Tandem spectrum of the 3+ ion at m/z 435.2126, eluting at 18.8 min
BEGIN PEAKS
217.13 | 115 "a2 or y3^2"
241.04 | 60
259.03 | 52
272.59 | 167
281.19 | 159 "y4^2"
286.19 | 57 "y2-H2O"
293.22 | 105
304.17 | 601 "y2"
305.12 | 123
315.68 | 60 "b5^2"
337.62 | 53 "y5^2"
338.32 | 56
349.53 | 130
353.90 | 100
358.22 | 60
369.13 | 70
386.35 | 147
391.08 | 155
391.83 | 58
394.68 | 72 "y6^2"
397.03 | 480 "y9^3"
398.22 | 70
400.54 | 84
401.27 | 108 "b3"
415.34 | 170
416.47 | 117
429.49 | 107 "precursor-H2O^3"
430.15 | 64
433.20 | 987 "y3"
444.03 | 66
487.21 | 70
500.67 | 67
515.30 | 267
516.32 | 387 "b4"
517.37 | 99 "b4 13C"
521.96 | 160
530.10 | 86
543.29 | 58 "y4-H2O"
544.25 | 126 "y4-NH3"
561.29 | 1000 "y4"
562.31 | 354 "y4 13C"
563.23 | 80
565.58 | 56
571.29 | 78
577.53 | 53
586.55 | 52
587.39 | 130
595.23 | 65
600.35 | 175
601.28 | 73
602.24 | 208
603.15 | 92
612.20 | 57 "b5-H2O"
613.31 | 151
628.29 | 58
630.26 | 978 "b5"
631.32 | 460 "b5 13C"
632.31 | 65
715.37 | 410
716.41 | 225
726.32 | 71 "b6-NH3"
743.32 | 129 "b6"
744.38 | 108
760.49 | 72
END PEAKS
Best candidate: DERDNIKEER
Certainty: 99%
Chemical formula: C51H86N18O22
Calculated mass: 1302.6164 Da
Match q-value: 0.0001
Order not fixed by the main ion series: E2-R3, E9-R10

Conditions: Source species: Arabidopsis thaliana. enzyme=trypsin. Instrument: Orbitrap Fusion (fragmentation by HCD). The fragment scans are low resolution (about ±0.5 m/z).